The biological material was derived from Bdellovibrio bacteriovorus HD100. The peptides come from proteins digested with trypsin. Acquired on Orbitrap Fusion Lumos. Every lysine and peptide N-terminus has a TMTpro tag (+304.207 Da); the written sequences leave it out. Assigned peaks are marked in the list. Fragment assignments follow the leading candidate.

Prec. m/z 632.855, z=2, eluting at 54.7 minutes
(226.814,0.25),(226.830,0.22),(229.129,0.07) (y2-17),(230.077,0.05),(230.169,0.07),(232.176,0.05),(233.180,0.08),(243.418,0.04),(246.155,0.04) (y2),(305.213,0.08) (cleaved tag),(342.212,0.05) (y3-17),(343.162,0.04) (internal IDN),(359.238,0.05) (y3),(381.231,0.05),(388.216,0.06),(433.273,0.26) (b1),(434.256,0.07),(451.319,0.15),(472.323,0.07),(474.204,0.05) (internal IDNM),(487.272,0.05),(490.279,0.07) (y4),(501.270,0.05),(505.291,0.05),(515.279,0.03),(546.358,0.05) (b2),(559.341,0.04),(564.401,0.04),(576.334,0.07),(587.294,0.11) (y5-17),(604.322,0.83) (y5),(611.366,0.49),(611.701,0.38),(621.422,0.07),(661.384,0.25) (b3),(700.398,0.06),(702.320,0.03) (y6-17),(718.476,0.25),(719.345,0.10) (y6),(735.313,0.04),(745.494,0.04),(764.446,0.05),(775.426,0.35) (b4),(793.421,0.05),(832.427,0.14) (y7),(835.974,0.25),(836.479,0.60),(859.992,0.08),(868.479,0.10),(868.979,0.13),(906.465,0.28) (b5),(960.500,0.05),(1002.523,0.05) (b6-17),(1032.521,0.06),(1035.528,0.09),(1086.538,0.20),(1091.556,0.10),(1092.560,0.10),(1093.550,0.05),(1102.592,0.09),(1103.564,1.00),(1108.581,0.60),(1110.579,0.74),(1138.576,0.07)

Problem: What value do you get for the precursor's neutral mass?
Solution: 1263.695 Da, i.e. (m/z − 1.00728) × 2.

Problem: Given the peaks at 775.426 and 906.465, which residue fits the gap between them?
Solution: The spacing comes out at 131.039. That corresponds to methionine (M), residue mass 131.040.

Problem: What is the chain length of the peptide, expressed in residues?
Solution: Residue count: 8.

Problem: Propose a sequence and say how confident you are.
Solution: QIDNMIAR
Est. probability: 0.99